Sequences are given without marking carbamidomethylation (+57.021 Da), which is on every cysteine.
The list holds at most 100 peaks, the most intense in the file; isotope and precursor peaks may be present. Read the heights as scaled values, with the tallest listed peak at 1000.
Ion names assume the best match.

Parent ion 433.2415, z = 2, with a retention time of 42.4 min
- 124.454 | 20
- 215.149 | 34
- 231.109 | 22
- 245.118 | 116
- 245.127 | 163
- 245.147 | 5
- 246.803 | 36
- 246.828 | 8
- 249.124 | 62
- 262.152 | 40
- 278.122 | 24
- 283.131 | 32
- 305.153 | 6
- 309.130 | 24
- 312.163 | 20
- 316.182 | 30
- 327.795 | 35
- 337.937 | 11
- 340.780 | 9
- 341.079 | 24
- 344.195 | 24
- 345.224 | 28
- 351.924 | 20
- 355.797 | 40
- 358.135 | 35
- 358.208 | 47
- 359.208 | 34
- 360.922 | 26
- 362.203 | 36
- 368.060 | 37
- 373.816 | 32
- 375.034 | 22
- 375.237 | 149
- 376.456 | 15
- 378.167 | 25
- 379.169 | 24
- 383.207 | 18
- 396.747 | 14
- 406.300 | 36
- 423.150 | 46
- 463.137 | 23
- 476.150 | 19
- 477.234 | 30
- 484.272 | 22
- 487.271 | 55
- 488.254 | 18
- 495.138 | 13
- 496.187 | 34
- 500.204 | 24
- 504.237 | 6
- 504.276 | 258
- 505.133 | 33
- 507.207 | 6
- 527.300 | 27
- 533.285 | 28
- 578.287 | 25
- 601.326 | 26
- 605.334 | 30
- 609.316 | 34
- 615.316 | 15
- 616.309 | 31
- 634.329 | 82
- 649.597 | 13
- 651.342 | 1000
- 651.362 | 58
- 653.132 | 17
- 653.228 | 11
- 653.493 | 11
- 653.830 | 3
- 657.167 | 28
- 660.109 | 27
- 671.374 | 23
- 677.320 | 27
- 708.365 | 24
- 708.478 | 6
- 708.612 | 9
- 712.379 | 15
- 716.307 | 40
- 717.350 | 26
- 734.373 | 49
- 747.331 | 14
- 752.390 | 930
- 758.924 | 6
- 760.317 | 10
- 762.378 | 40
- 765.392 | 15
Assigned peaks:
y2 262.15
y3 375.24
y4 504.28
y5 651.34
y6 752.39
b3 362.20
y2-NH3 245.13
y3-NH3 358.21
y5-NH3 634.33
y6-H2O 734.37
b3-H2O 344.20
TF internal 249.12
TFE internal 378.17
FELS internal 477.23
Peptide call: ITFELSR
Estimated confidence: low
Not ruled out: LTFELSR - low
Neutral mass: 864.468 Da

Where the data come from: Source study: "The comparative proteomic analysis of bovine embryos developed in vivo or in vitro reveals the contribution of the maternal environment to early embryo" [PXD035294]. organism=Bos taurus. The sample: material: pool of 4 embryos; time: 4-6 cell stage. The protease used was trypsin. Acquired on timsTOF.